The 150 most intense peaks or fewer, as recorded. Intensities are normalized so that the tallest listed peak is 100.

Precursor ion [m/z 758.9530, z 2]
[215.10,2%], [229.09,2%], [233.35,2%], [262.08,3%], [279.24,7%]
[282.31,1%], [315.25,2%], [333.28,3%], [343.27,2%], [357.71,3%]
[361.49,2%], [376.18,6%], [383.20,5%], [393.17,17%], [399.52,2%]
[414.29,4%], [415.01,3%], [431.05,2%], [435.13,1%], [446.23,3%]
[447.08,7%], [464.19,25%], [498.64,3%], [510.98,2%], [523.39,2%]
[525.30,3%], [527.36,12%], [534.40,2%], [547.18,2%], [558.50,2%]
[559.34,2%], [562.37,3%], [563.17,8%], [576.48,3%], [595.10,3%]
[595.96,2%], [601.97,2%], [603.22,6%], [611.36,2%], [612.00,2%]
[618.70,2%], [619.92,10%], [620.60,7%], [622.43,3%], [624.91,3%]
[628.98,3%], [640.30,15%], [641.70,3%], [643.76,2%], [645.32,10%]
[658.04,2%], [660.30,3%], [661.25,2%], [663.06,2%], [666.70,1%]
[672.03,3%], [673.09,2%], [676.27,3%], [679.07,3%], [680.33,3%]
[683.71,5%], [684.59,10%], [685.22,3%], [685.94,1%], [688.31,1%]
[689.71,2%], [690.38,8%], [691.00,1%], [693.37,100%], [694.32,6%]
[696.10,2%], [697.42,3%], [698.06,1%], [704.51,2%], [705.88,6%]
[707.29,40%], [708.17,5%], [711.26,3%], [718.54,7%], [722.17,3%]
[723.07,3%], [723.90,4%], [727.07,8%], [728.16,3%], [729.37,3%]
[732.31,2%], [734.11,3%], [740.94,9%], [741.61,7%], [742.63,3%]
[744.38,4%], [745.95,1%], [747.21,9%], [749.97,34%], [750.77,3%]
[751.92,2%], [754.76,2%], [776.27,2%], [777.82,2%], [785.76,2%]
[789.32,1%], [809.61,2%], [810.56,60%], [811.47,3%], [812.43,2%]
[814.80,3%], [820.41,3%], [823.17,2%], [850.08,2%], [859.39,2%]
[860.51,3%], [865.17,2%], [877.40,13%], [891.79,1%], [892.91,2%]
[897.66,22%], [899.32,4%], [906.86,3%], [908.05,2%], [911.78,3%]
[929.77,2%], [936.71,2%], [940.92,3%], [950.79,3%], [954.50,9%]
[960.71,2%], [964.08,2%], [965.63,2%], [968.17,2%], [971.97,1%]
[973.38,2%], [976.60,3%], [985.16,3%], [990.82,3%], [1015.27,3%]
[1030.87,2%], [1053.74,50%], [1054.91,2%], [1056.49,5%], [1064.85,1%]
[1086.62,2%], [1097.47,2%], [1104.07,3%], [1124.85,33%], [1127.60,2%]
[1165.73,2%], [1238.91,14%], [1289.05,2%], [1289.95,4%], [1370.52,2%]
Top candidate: (tmt)-LALLGISGVANM(ox)L [0.99]
Monoisotopic mass: 1515.8897 Da; Explained intensity: 48%; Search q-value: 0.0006; Precursor neutral mass: 1515.891 Da
Ion assignments: 279.24: y2 | 315.25: a1 | 343.27: b1 | 376.18: y3-NH3 | 393.17: y3 | 414.29: b2 | 446.23: y4-H2O | 464.19: y4 | 527.36: b3 | 563.17: y5 | 603.22: y6-NH3 | 622.43: b4-H2O | 640.30: b4 | 690.38: y7-NH3 | 697.42: b5 | 707.29: y7 | 708.17: y7 M+1 | 749.97: parent-H2O(2+) | 810.56: b6 | 811.47: b6 M+1 | 820.41: y8 | 877.40: y9 | 897.66: b7 | 954.50: b8 | 1053.74: b9 | 1054.91: b9 M+1 | 1124.85: b10 | 1238.91: b11

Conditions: The sample analysed here came from Paratrimastix pyriformis. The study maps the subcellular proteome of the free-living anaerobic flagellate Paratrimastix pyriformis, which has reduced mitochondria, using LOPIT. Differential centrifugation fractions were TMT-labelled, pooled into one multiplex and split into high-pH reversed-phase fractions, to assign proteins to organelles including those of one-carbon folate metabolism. Conditions of this sample: material: cells; tmt channels: differential centrifugation subcellular fractions (LOPIT). Protein cleavage by trypsin. Note that the data were acquired on Orbitrap Fusion with CID fragmentation. Fragment masses are of low resolution, good to about 0.5 m/z.